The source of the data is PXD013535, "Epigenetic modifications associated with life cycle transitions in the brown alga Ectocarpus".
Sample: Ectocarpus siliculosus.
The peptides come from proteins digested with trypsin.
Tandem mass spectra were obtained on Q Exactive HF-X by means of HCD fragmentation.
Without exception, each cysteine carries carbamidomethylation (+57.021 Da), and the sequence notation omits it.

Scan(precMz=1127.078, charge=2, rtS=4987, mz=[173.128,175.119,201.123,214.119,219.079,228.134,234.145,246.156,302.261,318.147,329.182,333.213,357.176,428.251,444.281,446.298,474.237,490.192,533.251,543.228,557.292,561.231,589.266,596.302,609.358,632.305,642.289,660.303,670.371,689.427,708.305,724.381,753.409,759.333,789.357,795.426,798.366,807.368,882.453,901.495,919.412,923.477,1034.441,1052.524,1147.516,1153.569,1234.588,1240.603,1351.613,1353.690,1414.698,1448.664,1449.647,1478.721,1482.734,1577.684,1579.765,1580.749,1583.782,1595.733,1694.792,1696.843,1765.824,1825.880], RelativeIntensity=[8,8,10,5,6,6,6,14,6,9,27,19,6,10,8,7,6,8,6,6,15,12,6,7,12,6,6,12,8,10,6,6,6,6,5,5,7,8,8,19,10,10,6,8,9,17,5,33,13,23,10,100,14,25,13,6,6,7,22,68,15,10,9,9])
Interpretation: SLQVELTELSTEQADYISVK (prob. 0.99)
Molecular formula: C98H161N23O37
Cleavages seen: 16 of 19
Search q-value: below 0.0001
Source protein: Adenosylhomocysteinase (SAH1, D7G8Q4)
Residues: 448-467
Measured neutral mass: 2252.141 Da
Interpreted peaks: 173.128 [a2] | 201.123 [b2] | 329.182 [b3] | 333.213 [y3] | 357.176 [internal-QVE] | 428.251 [b4] | 446.298 [y4] | 557.292 [b5] | 609.358 [y5] | 670.371 [b6] | 724.381 [y6] | 753.409 [b7-H2O] | 795.426 [y7] | 882.453 [b8-H2O] | 923.477 [y8] | 1052.524 [y9] | 1153.569 [y10] | 1240.603 [y11] | 1353.690 [y12] | 1482.734 [y13] | 1583.782 [y14] | 1696.843 [y15] | 1825.880 [y16]
Probable second peptide in the scan: ADGVM(ox)AVFPGFLDEQETADAR/2 at m/z 1128.02, with 175.119 [y1] | 246.156 [y2] | 490.192 [b5] | 561.231 [b6] | 660.303 [b7] | 807.368 [b8] | 919.412 [y8] | 1034.441 [y9] | 1147.516 [y10] | 1351.613 [y12] | 1448.664 [y13] | 1595.733 [y14] | 1694.792 [y15]